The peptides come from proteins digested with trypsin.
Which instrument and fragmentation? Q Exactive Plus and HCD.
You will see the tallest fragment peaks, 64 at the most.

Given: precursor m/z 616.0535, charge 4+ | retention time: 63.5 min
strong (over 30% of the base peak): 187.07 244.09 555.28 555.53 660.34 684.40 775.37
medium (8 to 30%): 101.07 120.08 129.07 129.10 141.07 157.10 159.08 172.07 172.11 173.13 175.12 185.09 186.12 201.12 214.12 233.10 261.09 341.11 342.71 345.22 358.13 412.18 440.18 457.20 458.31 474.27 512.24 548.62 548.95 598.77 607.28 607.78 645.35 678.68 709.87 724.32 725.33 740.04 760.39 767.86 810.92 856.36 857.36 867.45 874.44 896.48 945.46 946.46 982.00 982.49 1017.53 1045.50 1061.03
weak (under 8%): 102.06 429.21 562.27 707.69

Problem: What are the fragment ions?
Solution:
175.12 → y1
458.31 → y4
684.40 → y6
342.71 → y6++
896.48 → y8
645.35 → y11++
709.87 → y12++
760.39 → y13++
810.92 → y14++
867.45 → y15++
982.00 → y17++
678.68 → y18+++
1061.03 → y19++
707.69 → y19+++
740.04 → y20+++
555.28 → y20++++
129.07 → b2
244.09 → b3
725.33 → b21+++
101.07 → a2
102.06 → immonium E
555.53 → y20++++ iso1

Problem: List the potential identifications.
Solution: AGDPSANDLTTEHQKPDPEGLLR
Confidence in the match: very high
Probably co-isolated: GEGNVDWEGLR/2 at m/z 616.29, with b2 187.07, y3 345.22, b4 358.13, b5 457.20, y4 474.27, y5 660.34, y6 775.37, y7 874.44, y9 1045.50